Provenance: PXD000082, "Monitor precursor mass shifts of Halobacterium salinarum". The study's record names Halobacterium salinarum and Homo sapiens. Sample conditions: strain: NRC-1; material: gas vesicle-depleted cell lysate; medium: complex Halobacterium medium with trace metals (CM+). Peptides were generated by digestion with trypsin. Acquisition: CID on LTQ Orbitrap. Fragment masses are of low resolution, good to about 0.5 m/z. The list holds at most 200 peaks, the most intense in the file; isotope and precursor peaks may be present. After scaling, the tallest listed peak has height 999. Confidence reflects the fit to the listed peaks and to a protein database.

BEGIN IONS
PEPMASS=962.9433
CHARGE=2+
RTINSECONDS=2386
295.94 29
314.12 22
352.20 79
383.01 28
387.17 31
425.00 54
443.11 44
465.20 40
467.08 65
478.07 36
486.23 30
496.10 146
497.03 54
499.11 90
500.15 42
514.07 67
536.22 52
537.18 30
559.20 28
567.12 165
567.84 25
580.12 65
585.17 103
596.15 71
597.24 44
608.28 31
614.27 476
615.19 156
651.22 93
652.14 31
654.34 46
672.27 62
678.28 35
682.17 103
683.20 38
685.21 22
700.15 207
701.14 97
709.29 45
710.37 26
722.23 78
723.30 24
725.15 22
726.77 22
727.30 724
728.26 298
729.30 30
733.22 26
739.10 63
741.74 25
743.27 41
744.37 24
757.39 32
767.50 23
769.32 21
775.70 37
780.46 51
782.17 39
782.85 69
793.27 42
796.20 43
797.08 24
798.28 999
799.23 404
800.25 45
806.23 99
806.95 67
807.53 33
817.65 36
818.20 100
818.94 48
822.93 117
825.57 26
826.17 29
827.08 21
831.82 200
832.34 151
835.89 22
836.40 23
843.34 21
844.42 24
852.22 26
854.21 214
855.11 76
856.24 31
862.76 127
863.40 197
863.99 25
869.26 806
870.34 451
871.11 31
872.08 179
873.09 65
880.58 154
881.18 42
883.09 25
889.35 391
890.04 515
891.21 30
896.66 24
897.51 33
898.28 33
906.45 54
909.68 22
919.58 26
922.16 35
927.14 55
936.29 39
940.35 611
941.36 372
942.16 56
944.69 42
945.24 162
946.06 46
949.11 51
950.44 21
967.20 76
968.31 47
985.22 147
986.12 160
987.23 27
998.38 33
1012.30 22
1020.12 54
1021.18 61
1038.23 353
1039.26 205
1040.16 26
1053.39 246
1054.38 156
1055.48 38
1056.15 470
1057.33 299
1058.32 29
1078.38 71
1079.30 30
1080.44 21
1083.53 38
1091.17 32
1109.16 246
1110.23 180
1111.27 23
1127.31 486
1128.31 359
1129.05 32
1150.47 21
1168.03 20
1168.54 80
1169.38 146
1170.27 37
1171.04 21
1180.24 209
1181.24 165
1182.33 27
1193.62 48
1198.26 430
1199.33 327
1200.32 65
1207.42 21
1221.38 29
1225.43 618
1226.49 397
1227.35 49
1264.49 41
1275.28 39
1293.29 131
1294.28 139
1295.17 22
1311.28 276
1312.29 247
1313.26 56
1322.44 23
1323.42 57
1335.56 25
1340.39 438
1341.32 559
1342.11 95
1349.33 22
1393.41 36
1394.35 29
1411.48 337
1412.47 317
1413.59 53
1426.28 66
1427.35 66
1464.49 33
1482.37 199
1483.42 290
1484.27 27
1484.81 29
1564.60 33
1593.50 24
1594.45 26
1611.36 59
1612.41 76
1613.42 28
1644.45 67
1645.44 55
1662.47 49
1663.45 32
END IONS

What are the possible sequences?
{"EALEAADGDLAAAIDHVDE": "99%"}

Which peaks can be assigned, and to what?
ion	m/z
b3-H2O	295.94
b3	314.12
b4-H2O	425.00
b4	443.11
a5	486.23
b5-H2O	496.10
b5-H2O isotope	497.03
y4	499.11
b5	514.07
b6-H2O	567.12
b6	585.17
y5	614.27
y5 isotope	615.19
a7	672.27
b7-H2O	682.17
b7-H2O isotope	683.20
b7	700.15
b7 isotope	701.14
y6	727.30
y6 isotope	728.26
b8-H2O	739.10
y7	798.28
y7 isotope	799.23
y16++	806.23
b17++	831.82
b9-H2O	854.21
b9-H2O isotope	855.11
y17++	862.76
y8	869.26
y8 isotope	870.34
b9	872.08
b9 isotope	873.09
b18++ or y18-H2O++	889.35
y9	940.35
y9 isotope	941.36
b10	985.22
y10	1053.39
y10 isotope	1054.38
b11	1056.15
b11 isotope	1057.33
b12	1127.31
b12 isotope	1128.31
b13	1198.26
b13 isotope	1199.33
y12-H2O	1207.42
y12	1225.43
y12 isotope	1226.49
b14	1311.28
b14 isotope	1312.29
y13-H2O	1322.44
y13	1340.39
y14	1411.48
y14 isotope	1412.47
y15-H2O	1464.49
y15	1482.37